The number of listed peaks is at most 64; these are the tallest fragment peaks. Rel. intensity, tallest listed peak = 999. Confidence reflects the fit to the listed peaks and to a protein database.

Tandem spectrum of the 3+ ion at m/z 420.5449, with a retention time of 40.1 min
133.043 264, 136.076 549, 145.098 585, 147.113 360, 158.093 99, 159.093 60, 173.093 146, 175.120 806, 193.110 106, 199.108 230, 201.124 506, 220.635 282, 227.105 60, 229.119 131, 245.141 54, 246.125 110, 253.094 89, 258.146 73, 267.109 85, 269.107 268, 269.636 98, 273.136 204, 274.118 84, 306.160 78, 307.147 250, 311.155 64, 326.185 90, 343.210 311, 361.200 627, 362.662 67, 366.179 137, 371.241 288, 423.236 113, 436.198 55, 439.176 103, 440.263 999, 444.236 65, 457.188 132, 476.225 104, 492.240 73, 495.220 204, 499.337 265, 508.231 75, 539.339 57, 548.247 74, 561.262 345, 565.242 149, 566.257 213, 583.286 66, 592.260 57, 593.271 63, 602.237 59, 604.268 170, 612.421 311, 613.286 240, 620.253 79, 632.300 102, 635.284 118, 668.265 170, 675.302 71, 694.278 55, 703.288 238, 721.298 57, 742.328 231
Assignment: HMSTYTVPPAR
Estimated probability: 0.99
PTMs: none
Calculated monoisotopic mass: 1258.6128 Da
Error: +0.0 ppm
Observed mass: 1258.613 Da
Order taken from the database: H1-M2, S3-T4, P9-A10
Annotated peaks: 175.120: y(1); 343.210: y(3); 440.263: y(4); 220.635: y(4)²⁺; 269.107: b(2); 457.188: b(4); 620.253: b(5); 721.298: b(6); 158.093: y(1)-NH3; 326.185: y(3)-NH3; 423.236: y(4)-NH3; 444.236: y(8)-NH3²⁺; 439.176: b(4)-H2O; 602.237: b(5)-H2O; 703.288: b(6)-H2O; 592.260: a(5); 136.076: immonium Y

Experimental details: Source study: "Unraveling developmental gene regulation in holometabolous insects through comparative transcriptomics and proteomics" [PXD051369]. The sample was prepared from Bombyx mori. The sample: material: whole animal; time: pupa, day 3 post-pupation; stage: pupa. Protein digestion was performed with trypsin. How were the spectra acquired? On Orbitrap Exploris 480, using HCD.